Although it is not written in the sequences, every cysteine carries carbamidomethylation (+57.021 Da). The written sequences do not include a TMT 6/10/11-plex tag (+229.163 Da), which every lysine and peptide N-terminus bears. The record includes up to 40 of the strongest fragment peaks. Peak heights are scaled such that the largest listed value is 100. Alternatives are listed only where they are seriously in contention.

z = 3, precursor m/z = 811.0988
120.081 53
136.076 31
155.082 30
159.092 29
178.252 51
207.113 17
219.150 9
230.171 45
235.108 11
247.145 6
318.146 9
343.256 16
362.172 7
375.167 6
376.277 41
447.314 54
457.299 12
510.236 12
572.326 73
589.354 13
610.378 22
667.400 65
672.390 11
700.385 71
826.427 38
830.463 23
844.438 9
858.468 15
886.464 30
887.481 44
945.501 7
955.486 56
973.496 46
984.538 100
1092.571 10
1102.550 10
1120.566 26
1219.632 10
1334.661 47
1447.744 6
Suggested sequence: INDQWSFVDLPGYGYAK
Probability correct: 0.99
Mods: only the fixed ones; Calculated monoisotopic mass: 2430.2625 Da; Mass error: +4.9 ppm; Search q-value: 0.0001; Protein match: Probable GTP-binding protein EngB (engB, B8FVH0); Observed mass: 2430.275 Da; Order taken from the database: none
Interpreted peaks: 120.081 F immonium | 136.076 Y immonium | 155.082 int. PG | 159.092 W immonium | 207.113 int. SF-CO | 219.150 int. FV-CO | 230.171 tag ion | 235.108 int. SF | 247.145 int. FV | 318.146 int. PGY | 343.256 b1 | 362.172 int. FVD | 375.167 int. PGYG | 376.277 y1 | 447.314 y2 | 457.299 b2 | 572.326 b3 | 610.378 y3 | 667.400 y4 | 672.390 a4 | 700.385 b4 | 830.463 y5 | 858.468 a5 | 886.464 b5 | 887.481 y6 | 945.501 a6 | 955.486 b6-H2O | 973.496 b6 | 984.538 y7 | 1092.571 a7 | 1102.550 b7-H2O | 1120.566 b7 | 1219.632 b8 | 1334.661 b9 | 1447.744 b10

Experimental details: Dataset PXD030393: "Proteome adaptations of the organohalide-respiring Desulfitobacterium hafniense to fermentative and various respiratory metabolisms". The sample material stems from Desulfitobacterium hafniense DCB-2. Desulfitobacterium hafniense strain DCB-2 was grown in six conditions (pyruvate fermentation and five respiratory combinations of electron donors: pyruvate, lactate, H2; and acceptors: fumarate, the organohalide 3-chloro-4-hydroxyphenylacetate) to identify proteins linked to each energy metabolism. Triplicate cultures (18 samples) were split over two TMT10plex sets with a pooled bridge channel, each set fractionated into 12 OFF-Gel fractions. Recorded for this sample: strain: DCB-2; material: cells; extract: OFF-Gel peptide fraction; fraction: 01. Protease used: trypsin. Instrument: Orbitrap Fusion Lumos; fragmentation: HCD.